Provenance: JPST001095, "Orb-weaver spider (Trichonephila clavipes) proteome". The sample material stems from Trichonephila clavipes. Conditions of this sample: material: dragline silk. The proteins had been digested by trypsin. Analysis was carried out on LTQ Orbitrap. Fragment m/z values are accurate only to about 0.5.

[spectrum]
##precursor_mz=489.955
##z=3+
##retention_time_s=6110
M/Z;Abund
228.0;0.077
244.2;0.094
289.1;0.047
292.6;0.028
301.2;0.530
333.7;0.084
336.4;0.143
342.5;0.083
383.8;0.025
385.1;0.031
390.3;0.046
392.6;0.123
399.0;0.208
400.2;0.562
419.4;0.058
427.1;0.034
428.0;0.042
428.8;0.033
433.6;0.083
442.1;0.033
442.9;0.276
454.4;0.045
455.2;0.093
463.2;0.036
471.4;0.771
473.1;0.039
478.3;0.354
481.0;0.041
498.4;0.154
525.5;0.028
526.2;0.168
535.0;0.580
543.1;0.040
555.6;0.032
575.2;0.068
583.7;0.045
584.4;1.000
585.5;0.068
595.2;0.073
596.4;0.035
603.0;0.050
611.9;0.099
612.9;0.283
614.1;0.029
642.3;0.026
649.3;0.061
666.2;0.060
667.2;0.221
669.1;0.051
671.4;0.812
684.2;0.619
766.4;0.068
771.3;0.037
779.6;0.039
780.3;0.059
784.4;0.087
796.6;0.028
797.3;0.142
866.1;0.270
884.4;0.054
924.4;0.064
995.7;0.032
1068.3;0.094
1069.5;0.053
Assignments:
584.4,y6 or b12++
671.4,y7
471.4,y5
684.2,b7
535.0,b11++
400.2,y4
301.2,y3
612.9,b13++
442.9,b9++
399.0,b8++
526.2,b5
336.4,y7++
797.3,b8
392.6,y8++
611.9,y13-H2O++
244.2,y2
1068.3,b11
455.2,b4
784.4,y8
333.7,b7-H2O++
342.5,b7++
228.0,b2
595.2,b6-H2O
884.4,b9
596.4,b6-H2O M+1
Candidates: {"INNLASALSIAVGPK": 0.99}
Explained intensity: 73% | Protein match: Aciniform spidroin 1A variant 1 (AcSp1A1, A0A8X6WHC4) | Protein positions: 6729-6743 | Taxon: Trichonephila clavipes | Order not shown by the fragments: I1-N2, N3-L4, S6-A7, P14-K15